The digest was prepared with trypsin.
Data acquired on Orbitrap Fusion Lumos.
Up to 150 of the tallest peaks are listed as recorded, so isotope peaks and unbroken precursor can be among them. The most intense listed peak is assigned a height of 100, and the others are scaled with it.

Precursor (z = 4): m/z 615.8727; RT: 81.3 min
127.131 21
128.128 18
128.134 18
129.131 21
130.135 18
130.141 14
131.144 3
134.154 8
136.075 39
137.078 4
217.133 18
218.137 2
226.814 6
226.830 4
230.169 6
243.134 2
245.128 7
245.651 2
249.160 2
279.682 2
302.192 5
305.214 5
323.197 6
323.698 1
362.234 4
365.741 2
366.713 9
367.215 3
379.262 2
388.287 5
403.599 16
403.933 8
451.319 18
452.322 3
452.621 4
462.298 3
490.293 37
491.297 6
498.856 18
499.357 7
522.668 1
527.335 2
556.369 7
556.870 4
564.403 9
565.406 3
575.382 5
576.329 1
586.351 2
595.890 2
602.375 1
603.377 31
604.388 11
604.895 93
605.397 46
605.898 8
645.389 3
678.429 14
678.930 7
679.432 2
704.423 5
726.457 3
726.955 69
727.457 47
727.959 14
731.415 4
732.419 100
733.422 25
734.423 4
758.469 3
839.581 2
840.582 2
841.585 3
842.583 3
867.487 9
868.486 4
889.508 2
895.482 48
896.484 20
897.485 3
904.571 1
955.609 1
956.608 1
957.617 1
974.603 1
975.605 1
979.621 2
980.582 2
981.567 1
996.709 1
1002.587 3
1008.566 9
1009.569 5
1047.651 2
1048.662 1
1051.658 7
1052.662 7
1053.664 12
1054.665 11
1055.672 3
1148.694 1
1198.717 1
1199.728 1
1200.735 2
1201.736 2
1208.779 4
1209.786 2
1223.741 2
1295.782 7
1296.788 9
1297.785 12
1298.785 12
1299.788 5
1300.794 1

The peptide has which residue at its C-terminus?
K (lysine).

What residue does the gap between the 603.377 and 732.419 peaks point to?
Measured gap 129.042 versus residue mass 129.043: a match to glutamate (E).

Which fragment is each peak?
732.42: b4
604.90: y5 2+
726.96: y7 2+
895.48: b5
727.46: y7 2+ isotope
605.40: y5 2+ isotope
136.08: Y immonium
490.29: b2
603.38: b3
733.42: b4 isotope
127.13: reporter
129.13: reporter
896.48: b5 isotope
498.86: y3 2+
128.13: reporter
217.13: PF-CO internal
128.13: reporter
451.32: y1
130.14: reporter
403.60: y5 3+
678.43: y6 2+
130.14: reporter
727.96: y7 2+ 2nd isotope
867.49: a5
564.40: y2
1008.57: b6
403.93: y5 3+ isotope
134.15: reporter
605.90: y5 2+ 2nd isotope
678.93: y6 2+ isotope
499.36: y3 2+ isotope
556.37: y4 2+
245.13: PF internal
491.30: b2 isotope
704.42: a4
305.21: cleaved tag
1009.57: b6 isotope
575.38: a3
868.49: a5 isotope
362.23: b1
734.42: b4 2nd isotope
1208.78: y5
452.62: y6 3+
137.08: Y immonium isotope
556.87: y4 2+ isotope
565.41: y2 isotope
645.39: PDK(tmtpro) internal
452.32: y1 isotope
462.30: a2
897.49: b5 2nd isotope
131.14: reporter
758.47: PDK(tmtpro)L internal
1002.59: PFPDK(tmtpro)L internal
218.14: PF-CO internal isotope
243.13: IE internal
889.51: PFPDK(tmtpro) internal
679.43: y6 2+ 2nd isotope
1209.79: y5 isotope
595.89: y5-H2O 2+
586.35: b3-NH3
522.67: y8 3+
996.71: y3

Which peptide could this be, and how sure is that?
(tmtpro)-GQIEYIPFPDK(tmtpro)LK(tmtpro), near certain, 99%

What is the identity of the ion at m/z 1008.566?
Peak at m/z 1008.566, assigned b6: the first 6 residues (GQIEYI), charge 1+.